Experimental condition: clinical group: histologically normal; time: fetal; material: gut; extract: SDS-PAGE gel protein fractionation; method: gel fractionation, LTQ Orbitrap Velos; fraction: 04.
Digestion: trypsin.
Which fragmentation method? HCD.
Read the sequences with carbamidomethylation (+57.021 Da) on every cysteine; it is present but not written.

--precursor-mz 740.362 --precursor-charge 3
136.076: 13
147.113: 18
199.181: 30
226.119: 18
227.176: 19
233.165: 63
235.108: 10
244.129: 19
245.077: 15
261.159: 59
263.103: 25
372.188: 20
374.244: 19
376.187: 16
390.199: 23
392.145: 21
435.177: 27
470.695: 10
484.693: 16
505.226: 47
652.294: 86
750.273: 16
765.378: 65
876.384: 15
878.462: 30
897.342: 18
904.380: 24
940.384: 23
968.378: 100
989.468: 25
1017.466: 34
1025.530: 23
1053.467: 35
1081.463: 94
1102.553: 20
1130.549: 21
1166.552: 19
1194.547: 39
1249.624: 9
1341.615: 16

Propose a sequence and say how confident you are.
1. SDM(+15.99)DREFALLFLIFDENK, probability 99%

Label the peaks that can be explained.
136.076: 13 unknown
147.113: 18 y1
199.181: 30 internal LL-CO
226.119: 18 unknown
227.176: 19 internal LL
233.165: 63 unknown
235.108: 10 internal FD-CO
244.129: 19 y2-NH3
245.077: 15 internal DE
261.159: 59 y2
263.103: 25 internal FD
372.188: 20 y3-H2O
374.244: 19 internal LLF
376.187: 16 internal IFD
390.199: 23 y3
392.145: 21 internal FDE
435.177: 27 unknown
470.695: 10 unknown
484.693: 16 b8 2+
505.226: 47 y4
652.294: 86 y5
750.273: 16 b6
765.378: 65 y6
876.384: 15 unknown
878.462: 30 y7
897.342: 18 b7
904.380: 24 b8-CH4SO
940.384: 23 a8
968.378: 100 b8
989.468: 25 unknown
1017.466: 34 b9-CH4SO
1025.530: 23 y8
1053.467: 35 a9
1081.463: 94 b9
1102.553: 20 unknown
1130.549: 21 b10-CH4SO
1166.552: 19 a10
1194.547: 39 b10
1249.624: 9 unknown
1341.615: 16 b11

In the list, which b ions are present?
b6, b7, b8, b9, b10 and b11.

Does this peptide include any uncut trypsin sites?
Missed cleavages: 1; C-terminal to R5.

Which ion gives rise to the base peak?
At m/z 968.378: b8, corresponding to the first 8 residues (SDMDREFA), charge 1+.

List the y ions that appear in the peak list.
y1, y2, y3, y4, y5, y6, y7 and y8.